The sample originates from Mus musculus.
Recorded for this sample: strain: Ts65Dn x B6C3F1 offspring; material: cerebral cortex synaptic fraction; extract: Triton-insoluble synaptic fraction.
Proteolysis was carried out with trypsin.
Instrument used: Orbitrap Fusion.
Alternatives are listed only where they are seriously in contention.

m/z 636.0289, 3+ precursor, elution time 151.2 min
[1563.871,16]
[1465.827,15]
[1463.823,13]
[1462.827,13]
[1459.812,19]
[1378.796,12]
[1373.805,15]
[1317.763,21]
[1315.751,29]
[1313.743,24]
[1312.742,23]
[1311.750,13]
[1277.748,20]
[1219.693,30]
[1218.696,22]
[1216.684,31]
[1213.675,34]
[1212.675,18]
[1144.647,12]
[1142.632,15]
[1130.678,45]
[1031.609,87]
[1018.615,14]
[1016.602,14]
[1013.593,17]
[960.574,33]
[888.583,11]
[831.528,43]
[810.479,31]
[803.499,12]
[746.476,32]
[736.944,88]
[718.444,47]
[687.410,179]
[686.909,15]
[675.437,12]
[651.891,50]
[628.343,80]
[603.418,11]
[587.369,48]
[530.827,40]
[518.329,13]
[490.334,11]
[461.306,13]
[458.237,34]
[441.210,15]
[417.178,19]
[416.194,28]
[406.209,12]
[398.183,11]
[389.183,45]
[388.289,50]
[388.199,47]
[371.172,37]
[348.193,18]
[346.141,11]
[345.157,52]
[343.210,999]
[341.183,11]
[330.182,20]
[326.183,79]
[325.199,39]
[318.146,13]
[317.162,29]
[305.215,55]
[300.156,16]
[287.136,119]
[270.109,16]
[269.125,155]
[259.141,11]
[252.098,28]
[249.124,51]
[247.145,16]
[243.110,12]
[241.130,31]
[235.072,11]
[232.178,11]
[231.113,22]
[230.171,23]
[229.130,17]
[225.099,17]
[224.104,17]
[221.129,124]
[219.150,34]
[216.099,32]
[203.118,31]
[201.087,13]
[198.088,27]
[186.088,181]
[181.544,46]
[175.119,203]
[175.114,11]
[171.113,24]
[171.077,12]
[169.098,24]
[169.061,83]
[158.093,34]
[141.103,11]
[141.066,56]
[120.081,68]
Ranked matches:
  ANTFVAELK[TMTpro]GLDPAR (confidence 99%)
Chemical formula: C79[13C]7H141N21[15N]2O25 | Calculated monoisotopic mass: 1905.0645 Da | Matched intensity: 72% | Backbone bonds with an ion: 11 of 14 | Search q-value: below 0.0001 | Protein: Malate dehydrogenase, mitochondrial (Mdh2, P08249) | Order not fixed by the main ion series: A1-N2, G10-L11, P13-A14
Labelled peaks: 343.210 y3 | 175.119 y1 | 186.088 b2 | 687.410 y10(2+) | 269.125 b3-H2O | 221.129 int. TF-CO | 287.136 b3 | 736.944 y11(2+) | 169.061 b2-NH3 | 628.343 y6 | 326.183 y3-NH3 | 120.081 imm. F | 305.215 intact tag | 249.124 int. TF | 651.891 y9(2+) | 587.369 y8(2+) | 718.444 int. K[TMTpro]GLD | 530.827 y7(2+) | 325.199 y3-H2O | 458.237 y4 | 219.150 int. FV-CO | 158.093 a2 | 746.476 int. AELK[TMTpro] | 216.099 int. NT | 810.479 y12(2+) | 416.194 b4-H2O | 198.088 int. NT-H2O | 171.113 int. VA | 169.098 int. PA | 231.113 int. TF-H2O | 1317.763 b10-H2O | 330.182 int. TFV-H2O | 417.178 b4-NH3 | 348.193 int. TFV | 229.130 y2-NH3 | 1563.871 b12 | 300.156 int. VAE | 247.145 int. FV | 270.109 b3-NH3 | 441.210 y4-NH3 | 1373.805 y10 | 201.087 int. AE | 675.437 int. ELK[TMTpro] | 603.418 int. LK[TMTpro]G | 141.103 int. PA-CO | 490.334 int. K[TMTpro]G | 259.141 a3